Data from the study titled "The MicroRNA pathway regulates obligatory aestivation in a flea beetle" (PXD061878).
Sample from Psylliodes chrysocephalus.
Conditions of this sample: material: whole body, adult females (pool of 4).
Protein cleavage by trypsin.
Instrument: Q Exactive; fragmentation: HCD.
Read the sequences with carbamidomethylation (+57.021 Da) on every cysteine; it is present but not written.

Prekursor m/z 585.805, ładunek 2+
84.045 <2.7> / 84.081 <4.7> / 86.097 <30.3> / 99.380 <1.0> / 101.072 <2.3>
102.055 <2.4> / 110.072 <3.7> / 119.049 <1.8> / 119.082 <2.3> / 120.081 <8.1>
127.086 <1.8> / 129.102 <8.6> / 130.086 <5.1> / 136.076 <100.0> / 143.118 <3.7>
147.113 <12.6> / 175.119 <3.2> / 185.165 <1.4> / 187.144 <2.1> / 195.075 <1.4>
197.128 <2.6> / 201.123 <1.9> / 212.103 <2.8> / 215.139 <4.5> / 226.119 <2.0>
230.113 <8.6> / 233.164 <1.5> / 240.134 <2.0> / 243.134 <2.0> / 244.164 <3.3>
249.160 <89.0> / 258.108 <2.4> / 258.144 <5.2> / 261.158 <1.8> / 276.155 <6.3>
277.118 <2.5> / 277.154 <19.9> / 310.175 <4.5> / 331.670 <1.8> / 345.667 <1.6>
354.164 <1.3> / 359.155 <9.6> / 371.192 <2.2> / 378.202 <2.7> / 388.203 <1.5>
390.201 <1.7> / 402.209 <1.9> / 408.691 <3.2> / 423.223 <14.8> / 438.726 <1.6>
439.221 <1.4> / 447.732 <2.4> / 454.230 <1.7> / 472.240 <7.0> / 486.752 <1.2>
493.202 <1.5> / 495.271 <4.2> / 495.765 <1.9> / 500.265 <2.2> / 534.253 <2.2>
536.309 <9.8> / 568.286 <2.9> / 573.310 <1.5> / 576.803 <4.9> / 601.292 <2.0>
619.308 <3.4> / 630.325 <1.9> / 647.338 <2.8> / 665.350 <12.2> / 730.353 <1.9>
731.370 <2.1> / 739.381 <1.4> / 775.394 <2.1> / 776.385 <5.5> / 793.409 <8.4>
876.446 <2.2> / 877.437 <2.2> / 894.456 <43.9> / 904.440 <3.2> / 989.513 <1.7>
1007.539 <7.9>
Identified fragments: y1 +K = 147.113 | y2 +E = 276.155 | y3 +F = 423.223 | y4 +L = 536.309 | y5 +E = 665.350 | y6 +Q = 793.409 | y7 +T = 894.456 | y7++ = 447.732 | y8 +L = 1007.539 | b2 +YL = 277.154 | b3 +T = 378.202 | y1-H2O = 129.102 | y1-NH3 = 130.086 | y2-H2O = 258.144 | y5-H2O = 647.338 | y6-H2O = 775.394 | y6-NH3 = 776.385 | y6-H2O++ = 388.203 | y7-H2O = 876.446 | y7-H2O++ = 438.726 | y7-NH3++ = 439.221 | y8-H2O++ = 495.271 | y8-NH3++ = 495.765 | b7-H2O = 877.437 | a2 = 249.160 | p-H2O++ = 576.803 | internal-LT-CO = 187.144 | internal-LT-H2O = 197.128 | internal-TQ-H2O = 212.103 | internal-LT = 215.139 | internal-TQ = 230.113 | internal-LF-CO = 233.164 | internal-EL = 243.134 | internal-QE = 258.108 | internal-LF = 261.158 | internal-FE = 277.118 | internal-TQE = 359.155 | internal-QEL = 371.192 | internal-ELF = 390.201 | internal-LTQE = 472.240 | Imm-E-H2O = 84.045 | Imm-K-NH3 = 84.081 | Imm-L/I = 86.097 | Imm-Q = 101.072 | Imm-E = 102.055 | Imm-F = 120.081 | Imm-Y = 136.076
Rank 1: YLTQELFEK, 99%
PTMs: none; Formula: C55H83N11O17; Theoretical neutral mass: 1169.5968 Da; Share of listed intensity explained: 87%; Protein match: arginine kinase (PSYICH_LOCUS9618, A0A9P0D2F0); Protein positions: 40-48; Protein's organism: Psylliodes chrysocephalus; Order taken from the database: none